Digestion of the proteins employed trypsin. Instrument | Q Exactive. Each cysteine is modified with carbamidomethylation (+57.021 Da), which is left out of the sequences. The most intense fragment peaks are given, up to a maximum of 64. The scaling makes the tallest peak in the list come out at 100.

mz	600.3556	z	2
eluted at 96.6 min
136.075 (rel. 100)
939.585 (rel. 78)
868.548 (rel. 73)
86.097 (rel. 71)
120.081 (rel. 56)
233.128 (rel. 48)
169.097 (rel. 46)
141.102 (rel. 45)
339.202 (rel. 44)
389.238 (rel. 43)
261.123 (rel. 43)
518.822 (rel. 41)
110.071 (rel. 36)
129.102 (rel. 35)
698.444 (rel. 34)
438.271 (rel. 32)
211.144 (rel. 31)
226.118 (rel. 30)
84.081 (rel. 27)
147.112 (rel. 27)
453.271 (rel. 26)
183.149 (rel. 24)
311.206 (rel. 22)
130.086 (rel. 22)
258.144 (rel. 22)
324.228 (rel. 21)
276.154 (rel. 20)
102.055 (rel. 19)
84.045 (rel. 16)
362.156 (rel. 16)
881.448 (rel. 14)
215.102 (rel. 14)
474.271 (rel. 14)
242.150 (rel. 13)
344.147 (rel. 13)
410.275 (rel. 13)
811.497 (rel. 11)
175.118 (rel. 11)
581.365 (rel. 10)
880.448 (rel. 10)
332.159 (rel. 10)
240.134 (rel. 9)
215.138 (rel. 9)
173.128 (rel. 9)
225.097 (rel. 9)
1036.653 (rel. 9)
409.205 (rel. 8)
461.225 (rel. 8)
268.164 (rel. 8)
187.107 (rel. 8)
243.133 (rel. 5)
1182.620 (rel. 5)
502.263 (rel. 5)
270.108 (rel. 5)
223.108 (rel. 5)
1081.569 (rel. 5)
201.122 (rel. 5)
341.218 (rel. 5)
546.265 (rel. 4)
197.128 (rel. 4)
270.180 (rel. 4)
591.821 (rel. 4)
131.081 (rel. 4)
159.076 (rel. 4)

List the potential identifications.
YPAGLVPILEK
How sure: almost certain, 99%
Not ruled out: nothing close

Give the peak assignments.
84.045 (Imm-E-H2O); 84.081 (Imm-K-NH3); 86.097 (Imm-L/I); 102.055 (Imm-E); 129.102 (y1-H2O); 130.086 (y1-NH3); 136.075 (Imm-Y); 141.102 (int(PA-CO)); 147.112 (y1); 169.097 (int(PA)); 183.149 (int(PI-CO)); 197.128 (int(VP)); 211.144 (int(PI)); 215.138 (int(LE-CO)); 226.118 (int(PAG)); 233.128 (a2); 242.150 (int(AGL)); 243.133 (int(LE)); 258.144 (y2-H2O); 261.123 (b2); 270.180 (int(GLV)); 276.154 (y2); 324.228 (int(PIL)); 332.159 (b3); 339.202 (int(PAGL)); 341.218 (int(AGLV)); 389.238 (y3); 438.271 (int(PAGLV)); 453.271 (int(PILE)); 474.271 (a5); 502.263 (b5); 518.822 (y10(2+)); 581.365 (y5-H2O); 698.444 (y6); 868.548 (y8); 939.585 (y9)

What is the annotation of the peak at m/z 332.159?
The ion b3 accounts for m/z 332.159: the first 3 residues (YPA), charge 1+.

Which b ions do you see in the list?
b2, b3 and b5.

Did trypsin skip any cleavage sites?
No, none.